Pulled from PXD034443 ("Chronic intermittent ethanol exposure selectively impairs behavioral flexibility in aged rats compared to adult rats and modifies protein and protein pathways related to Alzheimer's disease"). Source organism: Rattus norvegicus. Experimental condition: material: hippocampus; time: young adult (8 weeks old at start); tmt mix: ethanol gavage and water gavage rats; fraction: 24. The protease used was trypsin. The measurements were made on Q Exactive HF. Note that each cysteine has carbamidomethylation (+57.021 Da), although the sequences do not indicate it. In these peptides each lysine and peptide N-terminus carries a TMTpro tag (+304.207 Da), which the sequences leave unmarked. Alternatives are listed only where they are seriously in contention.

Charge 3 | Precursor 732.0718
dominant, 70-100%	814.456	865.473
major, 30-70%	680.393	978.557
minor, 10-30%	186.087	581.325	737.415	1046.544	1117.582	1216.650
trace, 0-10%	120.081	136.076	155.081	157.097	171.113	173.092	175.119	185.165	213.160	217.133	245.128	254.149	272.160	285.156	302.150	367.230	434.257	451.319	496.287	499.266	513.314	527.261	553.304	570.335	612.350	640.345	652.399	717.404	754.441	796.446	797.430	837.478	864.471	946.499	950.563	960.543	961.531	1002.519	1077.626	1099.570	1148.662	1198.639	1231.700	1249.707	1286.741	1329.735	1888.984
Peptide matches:
1. EFVGQLVATMPFGPGALR	near certain
Precursor mass error: -0.2 ppm
Intensity explained: 95%
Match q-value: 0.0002
Stretches of unproven order: P14-L17
Peaks accounted for: y1 175.119; y5 513.314; y6 570.335; y7 717.404; y8 814.456; y10 1046.544; y11 1117.582; y12 1216.650; y13 1329.735; b1 434.257; b2 581.325; b3 680.393; b4 737.415; b5 865.473; b6 978.557; b7 1077.626; b8 1148.662; b9 1249.707; y5-NH3 496.287; y6-NH3 553.304; y8-NH3 797.430; y11-H2O 1099.570; y12-H2O 1198.639; b6-H2O 960.543; b6-NH3 961.531; b9-H2O 1231.700; b16-H2O 1888.984; a3 652.399; a5 837.478; a6 950.563; internal GP 155.081; internal VG 157.097; internal VA 171.113; internal AT 173.092; internal LV-CO 185.165; internal GQ 186.087; internal LV 213.160; internal PF-CO 217.133; internal PF 245.128; internal VAT-H2O 254.149; internal VAT 272.160; internal VGQ 285.156; internal PFG 302.150; internal PFGPGA 527.261; imm(F) 120.081